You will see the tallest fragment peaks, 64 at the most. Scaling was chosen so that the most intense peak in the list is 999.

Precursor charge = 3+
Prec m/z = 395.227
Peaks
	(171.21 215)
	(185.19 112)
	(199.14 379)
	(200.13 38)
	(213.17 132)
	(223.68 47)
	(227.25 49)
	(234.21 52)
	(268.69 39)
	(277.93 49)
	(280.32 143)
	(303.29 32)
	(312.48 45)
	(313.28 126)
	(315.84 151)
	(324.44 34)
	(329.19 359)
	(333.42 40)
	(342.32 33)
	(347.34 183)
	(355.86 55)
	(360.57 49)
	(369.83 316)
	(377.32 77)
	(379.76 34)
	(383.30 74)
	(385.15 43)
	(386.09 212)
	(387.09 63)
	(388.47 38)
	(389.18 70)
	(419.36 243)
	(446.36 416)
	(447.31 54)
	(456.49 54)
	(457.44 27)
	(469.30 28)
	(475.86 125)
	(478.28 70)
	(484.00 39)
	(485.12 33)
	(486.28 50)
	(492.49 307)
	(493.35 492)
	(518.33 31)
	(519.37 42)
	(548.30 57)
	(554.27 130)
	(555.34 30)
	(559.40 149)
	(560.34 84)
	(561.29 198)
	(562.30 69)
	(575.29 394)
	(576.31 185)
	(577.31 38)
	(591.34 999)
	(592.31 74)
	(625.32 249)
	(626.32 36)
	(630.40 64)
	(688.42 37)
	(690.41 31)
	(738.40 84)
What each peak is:
- y(2), 234.21
- y(3), 347.34
- y(4), 446.36
- y(5), 559.40
- y(5)^2+, 280.32
- y(6), 630.40
- y(6)^2+, 315.84
- b(4)^2+, 213.17
- b(5), 554.27
- b(6), 625.32
- b(6)^2+, 313.28
- b(7), 738.40
- b(7)^2+, 369.83
- b(8)^2+, 419.36
- b(9)^2+, 475.86
- b(10)^2+, 519.37
- y(3)-H2O, 329.19
- y(4) isotope, 447.31
- b(5) isotope, 555.34
- b(6) isotope, 626.32
Top candidate: HISSEAIVLSK
Conf.: 0.99
Mods: none
Calculated mass: 1182.6608 Da
Explained intensity: 38%
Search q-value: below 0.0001
Precursor neutral mass: 1182.659 Da
Order not shown by the fragments: H1-S4

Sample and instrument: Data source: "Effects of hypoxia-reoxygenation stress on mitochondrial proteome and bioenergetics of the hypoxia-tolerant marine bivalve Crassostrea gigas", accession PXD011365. Organism: Magallana gigas. The protease used was trypsin. Low-resolution MS/MS; allow 0.5 m/z on fragment masses.